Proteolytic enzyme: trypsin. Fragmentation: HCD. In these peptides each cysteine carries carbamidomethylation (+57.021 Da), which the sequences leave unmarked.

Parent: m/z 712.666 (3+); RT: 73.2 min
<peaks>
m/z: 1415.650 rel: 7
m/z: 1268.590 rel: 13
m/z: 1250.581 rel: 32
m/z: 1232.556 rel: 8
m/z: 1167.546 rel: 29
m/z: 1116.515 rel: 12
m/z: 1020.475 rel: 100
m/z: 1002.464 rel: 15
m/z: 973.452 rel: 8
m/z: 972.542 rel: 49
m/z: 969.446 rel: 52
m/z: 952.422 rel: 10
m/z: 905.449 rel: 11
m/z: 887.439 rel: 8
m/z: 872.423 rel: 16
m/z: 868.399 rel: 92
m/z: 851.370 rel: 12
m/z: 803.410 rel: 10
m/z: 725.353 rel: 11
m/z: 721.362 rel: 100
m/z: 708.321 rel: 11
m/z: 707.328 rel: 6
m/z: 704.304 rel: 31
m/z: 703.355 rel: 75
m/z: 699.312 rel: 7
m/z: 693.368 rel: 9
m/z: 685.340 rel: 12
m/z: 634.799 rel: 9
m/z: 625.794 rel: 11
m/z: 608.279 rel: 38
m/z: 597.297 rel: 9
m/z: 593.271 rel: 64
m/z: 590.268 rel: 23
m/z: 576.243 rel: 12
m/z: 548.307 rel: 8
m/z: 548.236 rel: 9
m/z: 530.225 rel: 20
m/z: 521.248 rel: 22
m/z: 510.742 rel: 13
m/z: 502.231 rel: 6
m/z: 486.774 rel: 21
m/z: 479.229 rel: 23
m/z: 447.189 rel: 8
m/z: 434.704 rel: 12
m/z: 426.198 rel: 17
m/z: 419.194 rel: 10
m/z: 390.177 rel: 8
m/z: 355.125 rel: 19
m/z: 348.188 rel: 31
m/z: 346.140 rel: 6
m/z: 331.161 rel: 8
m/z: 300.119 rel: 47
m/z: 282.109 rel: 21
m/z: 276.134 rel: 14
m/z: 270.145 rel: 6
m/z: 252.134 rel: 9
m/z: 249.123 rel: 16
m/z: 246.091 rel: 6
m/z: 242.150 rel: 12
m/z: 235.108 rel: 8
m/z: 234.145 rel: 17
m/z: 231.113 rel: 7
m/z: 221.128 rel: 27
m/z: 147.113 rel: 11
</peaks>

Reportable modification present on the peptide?
Yep: acetylation on the N-terminus.

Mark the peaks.
147.113: y1; 234.145: y2; 348.188: y3; 479.229: y4; 593.271: y5; 868.399: y7; 434.704: y7^2; 969.446: y8; 1116.515: y9; 270.145: b2; 521.248: b4; 608.279: b5; 721.362: b6; 905.449: b8; 1020.475: b9; 510.742: b9^2; 1167.546: b10; 1268.590: b11; 634.799: b11^2; 1415.650: b12; 331.161: y3-17; 231.113: y4-18^2; 576.243: y5-17; 704.304: y6-17; 851.370: y7-17; 952.422: y8-17; 699.312: y12-18^2; 252.134: b2-18; 590.268: b5-18; 703.355: b6-18; 887.439: b8-18; 1002.464: b9-18; 502.231: b9-17^2; 1250.581: b11-18; 625.794: b11-18^2; 242.150: a2; 693.368: a6; 221.128: internal FT-28; 246.091: internal NM; 249.123: internal FT; 276.134: internal FQ; 282.109: internal PSD-18; 300.119: internal PSD; 390.177: internal FQN; 447.189: internal PSDF; 548.236: internal PSDFT

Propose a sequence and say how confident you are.
[Acetyl]-NLNHSLPSDFTFQNMNSK
Estimated probability: 0.99

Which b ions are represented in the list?
b2, b4, b5, b6, b8, b9, b10, b11 and b12.

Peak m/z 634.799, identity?
At m/z 634.799: b11^2, corresponding to the first 11 residues (NLNHSLPSDFT), charge 2+.

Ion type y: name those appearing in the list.
y1, y2, y3, y4, y5, y7, y8 and y9.

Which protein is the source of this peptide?
Serine/threonine-protein kinase 38 (STK38, Q15208), residues 248 to 265.